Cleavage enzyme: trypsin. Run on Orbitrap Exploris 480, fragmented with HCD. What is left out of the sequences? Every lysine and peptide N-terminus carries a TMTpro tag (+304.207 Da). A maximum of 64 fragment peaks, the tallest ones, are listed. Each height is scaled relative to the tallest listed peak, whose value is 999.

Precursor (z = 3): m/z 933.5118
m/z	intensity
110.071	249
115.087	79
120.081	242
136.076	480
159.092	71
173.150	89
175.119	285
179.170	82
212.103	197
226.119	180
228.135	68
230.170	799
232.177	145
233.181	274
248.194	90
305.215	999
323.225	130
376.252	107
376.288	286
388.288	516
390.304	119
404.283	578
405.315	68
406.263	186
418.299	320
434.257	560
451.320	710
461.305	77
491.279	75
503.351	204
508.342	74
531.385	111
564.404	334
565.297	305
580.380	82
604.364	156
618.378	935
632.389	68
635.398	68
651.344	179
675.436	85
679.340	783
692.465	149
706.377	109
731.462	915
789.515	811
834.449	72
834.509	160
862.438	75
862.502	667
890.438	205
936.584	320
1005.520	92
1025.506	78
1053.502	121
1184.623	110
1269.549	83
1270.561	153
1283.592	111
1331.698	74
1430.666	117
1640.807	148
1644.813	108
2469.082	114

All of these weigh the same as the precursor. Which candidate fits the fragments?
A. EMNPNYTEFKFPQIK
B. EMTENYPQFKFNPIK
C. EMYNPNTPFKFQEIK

Selected: A, EMNPNYTEFKFPQIK. Compare the matched b and y ions: 13 for A, 4 for B and 5 for C.

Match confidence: 99%
Fragment matches: 120.081: immonium F, 136.076: immonium Y, 305.215: cleaved tag, 406.263: a1, 434.257: b1, 451.320: y1, 564.404: y2, 565.297: b2, 651.344: a3, 675.436: y3-NH3, 679.340: b3, 692.465: y3, 789.515: y4, 862.438: a5, 890.438: b5, 936.584: y5, 1005.520: b11++, 1025.506: a6, 1053.502: b6, 1283.592: b8, 1430.666: b9